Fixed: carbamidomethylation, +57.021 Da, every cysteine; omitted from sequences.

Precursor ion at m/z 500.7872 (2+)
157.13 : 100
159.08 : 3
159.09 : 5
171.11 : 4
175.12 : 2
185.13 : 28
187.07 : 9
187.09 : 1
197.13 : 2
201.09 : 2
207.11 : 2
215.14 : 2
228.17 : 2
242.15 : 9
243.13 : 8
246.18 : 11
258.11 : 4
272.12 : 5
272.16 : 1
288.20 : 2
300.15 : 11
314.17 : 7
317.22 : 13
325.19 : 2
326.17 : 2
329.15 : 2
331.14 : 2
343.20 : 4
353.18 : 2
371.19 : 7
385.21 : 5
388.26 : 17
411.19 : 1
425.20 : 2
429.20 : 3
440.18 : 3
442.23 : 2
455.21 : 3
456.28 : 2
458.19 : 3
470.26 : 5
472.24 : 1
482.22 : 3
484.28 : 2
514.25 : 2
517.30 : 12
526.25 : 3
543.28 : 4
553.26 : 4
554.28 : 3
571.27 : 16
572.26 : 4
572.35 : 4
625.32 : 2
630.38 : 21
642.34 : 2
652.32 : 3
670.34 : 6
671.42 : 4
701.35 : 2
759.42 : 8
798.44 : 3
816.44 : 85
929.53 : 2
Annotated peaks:
y2 246.18
y3 317.22
y4 388.26
y5 517.30
y6 630.38
y7 759.42
y8 816.44
y9 929.53
b2 185.13
b3 242.15
b4 371.19
b5 484.28
y2-18 228.17
y8-18 798.44
b4-18 353.18
a2 157.13
a4 343.20
a5 456.28
int GE-28 159.08
int LG 171.11
int GE 187.07
int EA 201.09
int EL-28 215.14
int EL 243.13
int EAA 272.12
int LGE 300.15
int LEA 314.17
int LEAA 385.21
int GELE 429.20
Call: ALGELEAAVK (high, 99%)
Modifications: none; Elemental formula: C44H77N11O15; Intensity explained: 78%; Backbone bonds with an ion: 8 of 9; Order not shown by the fragments: V9-K10

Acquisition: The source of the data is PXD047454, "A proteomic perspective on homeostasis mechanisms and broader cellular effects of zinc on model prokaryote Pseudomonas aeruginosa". Derived from Pseudomonas aeruginosa PAO1. Sample conditions: material: cells; medium: M9 minimal medium; time: 16 h (mid-log phase). Digestion of the proteins employed trypsin. The measurements were made on Q Exactive.